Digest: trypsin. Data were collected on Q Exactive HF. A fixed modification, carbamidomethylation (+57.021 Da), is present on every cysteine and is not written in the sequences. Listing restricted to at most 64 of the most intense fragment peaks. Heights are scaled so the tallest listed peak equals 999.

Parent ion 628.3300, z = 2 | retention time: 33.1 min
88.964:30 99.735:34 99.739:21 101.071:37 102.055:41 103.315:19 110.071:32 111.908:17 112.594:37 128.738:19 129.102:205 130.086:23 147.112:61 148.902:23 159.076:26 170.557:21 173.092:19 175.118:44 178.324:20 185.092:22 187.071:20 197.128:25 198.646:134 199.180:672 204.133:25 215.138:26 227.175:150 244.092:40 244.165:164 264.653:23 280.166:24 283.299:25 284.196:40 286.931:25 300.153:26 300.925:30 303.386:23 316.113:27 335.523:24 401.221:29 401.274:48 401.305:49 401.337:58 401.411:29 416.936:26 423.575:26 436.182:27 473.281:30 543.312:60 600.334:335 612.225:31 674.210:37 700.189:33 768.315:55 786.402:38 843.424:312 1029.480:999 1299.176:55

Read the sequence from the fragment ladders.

Precursor at m/z 628.3300 and 2+, hence neutral mass 1254.645 Da.

The y-ion series, read from the C-terminus, with a start of 19.018 (water plus a proton):
y1 147.112: +128.094 = K
y2 244.165: +97.053 = P
y(n) 543.312: +299.147 = a gap (could be L/I + W, in either order)
y(n) 600.334: +57.022 = G
y(n) 786.402: +186.068 = a gap (could be W, or A + D, or E + G, in either order)
y(n) 843.424: +57.022 = G
y(n) 1029.480: +186.056 = a gap (could be A + D, or E + G, in either order)
Delta (MH+ - last y): 226.17 = possibly L/I + L/I

The b ions, taken from the N-terminus, build up from a proton (1.007):
b2 227.175: +226.168 = possibly L/I + L/I
b3 284.196: +57.021 = G

Given the precursor mass, the b ion at 284.196 and the y ion at 843.424 break bonds that are 129.04 apart: E

So far the sequence reads [gap 226.168]GEG[gap 186.068]G[gap 299.147]PK, with masses in place of the unread parts.

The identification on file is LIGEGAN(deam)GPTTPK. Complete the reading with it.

LI weighs 226.168, for the gap of 226.168.
AN(deam) weighs 186.064, for the gap of 186.068.
PTT weighs 299.148, for the gap of 299.147.
Whole peptide: calculated 1254.646 Da, measured 1254.645.

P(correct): 98%
Fragment matches: 147.112: y1; 244.165: y2; 543.312: y5; 600.334: y6; 786.402: y8; 843.424: y9; 1029.480: y11; 227.175: b2; 284.196: b3; 129.102: y1-H2O; 130.086: y1-NH3; 199.180: a2; 159.076: GE-CO internal; 187.071: GE internal; 244.092: GEG internal; 300.153: IGE internal; 102.055: E immonium